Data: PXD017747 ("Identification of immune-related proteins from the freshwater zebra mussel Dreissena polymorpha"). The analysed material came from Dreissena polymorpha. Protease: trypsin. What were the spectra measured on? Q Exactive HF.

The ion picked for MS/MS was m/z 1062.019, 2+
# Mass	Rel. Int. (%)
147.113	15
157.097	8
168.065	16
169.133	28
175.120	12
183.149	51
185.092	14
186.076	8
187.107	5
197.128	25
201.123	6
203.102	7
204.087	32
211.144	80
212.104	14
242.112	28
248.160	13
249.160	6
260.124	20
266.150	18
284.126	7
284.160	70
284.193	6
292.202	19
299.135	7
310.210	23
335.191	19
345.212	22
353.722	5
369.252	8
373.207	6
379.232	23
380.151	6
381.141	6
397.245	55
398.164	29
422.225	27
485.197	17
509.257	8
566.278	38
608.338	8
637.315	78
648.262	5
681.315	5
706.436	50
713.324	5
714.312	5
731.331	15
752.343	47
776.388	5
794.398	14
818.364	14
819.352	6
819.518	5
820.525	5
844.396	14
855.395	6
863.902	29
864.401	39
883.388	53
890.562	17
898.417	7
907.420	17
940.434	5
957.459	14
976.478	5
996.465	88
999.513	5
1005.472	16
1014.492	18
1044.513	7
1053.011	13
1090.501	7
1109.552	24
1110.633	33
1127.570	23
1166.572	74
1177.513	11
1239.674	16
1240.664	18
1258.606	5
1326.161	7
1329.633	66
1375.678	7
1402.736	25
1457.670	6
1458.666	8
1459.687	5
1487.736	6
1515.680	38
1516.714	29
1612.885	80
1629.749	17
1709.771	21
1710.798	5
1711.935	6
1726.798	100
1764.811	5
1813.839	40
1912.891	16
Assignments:
147.113,y1
248.160,y2
335.191,y3
422.225,y4
509.257,y5
566.278,y6
637.315,y7
752.343,y8
883.388,y9
996.465,y10
1109.552,y11
1166.572,y12
1329.633,y13
1458.666,y14
1515.680,y15
1629.749,y16
1726.798,y17
863.902,y17²⁺
1813.839,y18
907.420,y18²⁺
1912.891,y19
1005.472,y20²⁺
211.144,b2
310.210,b3
397.245,b4
608.338,b6
794.398,b8
957.459,b9
1014.492,b10
1127.570,b11
1240.664,b12
1709.771,y17-NH3
855.395,y17-NH3²⁺
898.417,y18-H2O²⁺
292.202,b3-H2O
379.232,b4-H2O
776.388,b8-H2O
940.434,b9-NH3
183.149,a2
369.252,a4
1053.011,parent-H2O²⁺
157.097,internal SP-CO
169.133,internal PV-CO
185.092,internal SP
187.107,internal VS
197.128,internal PV
212.104,internal PN
266.150,internal PVS-H2O
284.160,internal PVS
299.135,internal SPN
398.164,internal PNGE
864.401,y17²⁺ 13C
Candidate: LPVSPNGEYGILMDAGSSSTK (confident)
PTMs: none
Theoretical neutral mass: 2122.0252 Da
Share of listed intensity explained: 71%
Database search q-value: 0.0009
From protein: Uncharacterized protein (DPMN_109762, A0A9D4KAV0)
Location: 18-38
Species: Dreissena polymorpha
Order taken from the database: none